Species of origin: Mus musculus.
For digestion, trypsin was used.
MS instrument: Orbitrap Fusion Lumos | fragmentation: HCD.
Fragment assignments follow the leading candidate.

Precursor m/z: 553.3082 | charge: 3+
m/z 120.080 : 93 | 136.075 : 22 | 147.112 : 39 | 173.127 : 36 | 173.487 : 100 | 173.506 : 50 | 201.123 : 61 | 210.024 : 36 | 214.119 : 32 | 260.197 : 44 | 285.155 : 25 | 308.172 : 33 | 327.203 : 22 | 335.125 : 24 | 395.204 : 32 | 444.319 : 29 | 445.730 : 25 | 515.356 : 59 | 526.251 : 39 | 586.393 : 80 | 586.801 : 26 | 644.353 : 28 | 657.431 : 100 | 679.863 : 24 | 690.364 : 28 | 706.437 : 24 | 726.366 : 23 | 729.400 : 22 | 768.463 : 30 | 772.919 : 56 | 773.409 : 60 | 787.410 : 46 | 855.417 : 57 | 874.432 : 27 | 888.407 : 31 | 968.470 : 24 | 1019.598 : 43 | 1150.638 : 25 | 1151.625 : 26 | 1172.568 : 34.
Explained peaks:
147.112 → y1 +K
260.197 → y2 +L
444.319 → y4 +AL
515.356 → y5 +A
586.393 → y6 +A
657.431 → y7 +A
1019.598 → y10 +SFQ
1150.638 → y11 +M
644.353 → y12^2+ +H
679.863 → y13^2+ +A
729.400 → y14^2+ +V
772.919 → y15^2+ +S
201.123 → b2 +IS
726.366 → b7
768.463 → y8-NH3
855.417 → b8-H2O
173.127 → a2
214.119 → int AAA
285.155 → int AAAA
308.172 → int VAH
327.203 → int AAAL
395.204 → int SVAH
120.080 → immonium F
Peptide call: ISVAHMSFQAAAALLK
Confidence: 99%
Protein: Inactive rhomboid protein 2 (Rhbdf2, Q80WQ6) | Protein's organism: Mus musculus | Neutral mass: 1656.903 Da | Residues the ladder does not order: F8-Q9, A13-L14